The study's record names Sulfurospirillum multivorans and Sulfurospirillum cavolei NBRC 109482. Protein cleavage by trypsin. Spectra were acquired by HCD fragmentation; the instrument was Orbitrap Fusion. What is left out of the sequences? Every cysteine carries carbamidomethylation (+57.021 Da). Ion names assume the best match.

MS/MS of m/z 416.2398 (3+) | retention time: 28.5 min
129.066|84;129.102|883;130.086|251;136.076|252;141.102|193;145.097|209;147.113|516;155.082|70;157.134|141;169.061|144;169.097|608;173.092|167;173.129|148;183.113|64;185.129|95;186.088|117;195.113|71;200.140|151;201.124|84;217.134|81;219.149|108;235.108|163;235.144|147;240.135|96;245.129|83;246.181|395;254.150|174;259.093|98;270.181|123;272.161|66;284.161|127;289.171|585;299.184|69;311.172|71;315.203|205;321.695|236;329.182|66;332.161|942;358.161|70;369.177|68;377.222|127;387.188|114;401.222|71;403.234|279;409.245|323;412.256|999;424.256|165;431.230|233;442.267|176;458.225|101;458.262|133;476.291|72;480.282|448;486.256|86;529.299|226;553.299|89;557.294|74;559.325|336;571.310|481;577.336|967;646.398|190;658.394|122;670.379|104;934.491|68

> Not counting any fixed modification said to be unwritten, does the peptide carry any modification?
No reportable modification.

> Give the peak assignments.
147.113	y1 +K
246.181	y2 +V
409.245	y3 +Y
480.282	y4 +A
577.336	y5 +P
289.171	y5++
934.491	y8 +EEV
185.129	b2 +LA
442.267	b4 +KE
571.310	b5 +E
670.379	b6 +V
129.102	y1-H2O
130.086	y1-NH3
424.256	b4-H2O
553.299	b5-H2O
157.134	a2
311.172	AKE-H2O internal
329.182	AKE internal
332.161	PAY internal
358.161	EEV internal
369.177	KEE-H2O internal
387.188	KEE internal
431.230	VPAY internal
458.225	AKEE internal
486.256	KEEV internal
136.076	immonium Y

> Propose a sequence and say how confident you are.
LAKEEVPAYVK 99%
Likely co-fragmented peptide: ATVFPPAK, charge 2, m/z 415.74; its peaks: b2 173.092, b3 272.161, y3 315.203, y4 412.256, y5 559.325, y6 658.394